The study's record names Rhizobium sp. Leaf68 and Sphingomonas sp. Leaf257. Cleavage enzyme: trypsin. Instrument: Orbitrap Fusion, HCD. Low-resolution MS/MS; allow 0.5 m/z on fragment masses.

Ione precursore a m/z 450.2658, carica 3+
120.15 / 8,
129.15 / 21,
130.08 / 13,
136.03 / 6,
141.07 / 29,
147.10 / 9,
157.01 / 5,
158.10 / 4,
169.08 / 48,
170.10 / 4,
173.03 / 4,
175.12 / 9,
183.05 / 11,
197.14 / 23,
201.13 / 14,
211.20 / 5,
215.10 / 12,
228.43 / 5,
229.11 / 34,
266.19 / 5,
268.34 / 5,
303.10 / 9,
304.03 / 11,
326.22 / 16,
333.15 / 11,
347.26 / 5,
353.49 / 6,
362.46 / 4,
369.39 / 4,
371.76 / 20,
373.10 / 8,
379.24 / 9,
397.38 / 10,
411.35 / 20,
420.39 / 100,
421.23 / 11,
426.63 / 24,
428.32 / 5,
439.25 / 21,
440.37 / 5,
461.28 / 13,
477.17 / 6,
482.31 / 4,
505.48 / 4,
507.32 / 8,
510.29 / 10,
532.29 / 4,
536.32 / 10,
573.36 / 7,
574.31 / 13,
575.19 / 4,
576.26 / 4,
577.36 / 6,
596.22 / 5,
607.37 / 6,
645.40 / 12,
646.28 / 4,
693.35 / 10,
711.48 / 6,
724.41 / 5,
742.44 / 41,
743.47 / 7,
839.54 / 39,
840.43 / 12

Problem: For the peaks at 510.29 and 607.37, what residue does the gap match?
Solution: The residue mass of proline (P) is 97.05, which matches the gap of 97.08.

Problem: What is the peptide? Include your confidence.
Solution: APVELPPAIKADK
Estimated confidence: 0.99

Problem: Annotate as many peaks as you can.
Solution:
129.15,y1-H2O
141.07,a2
147.10,y1
169.08,b2
304.03,b6²⁺
333.15,y3
371.76,y7²⁺
379.24,b4-H2O or b8-H2O²⁺
411.35,y8-H2O²⁺
420.39,y8²⁺
426.63,y12³⁺
461.28,y4
482.31,a5
510.29,b5
574.31,y5
575.19,y5 13C
607.37,b6
645.40,y6
646.28,y6 13C
724.41,y7-H2O
742.44,y7
743.47,y7 13C
839.54,y8
840.43,y8 13C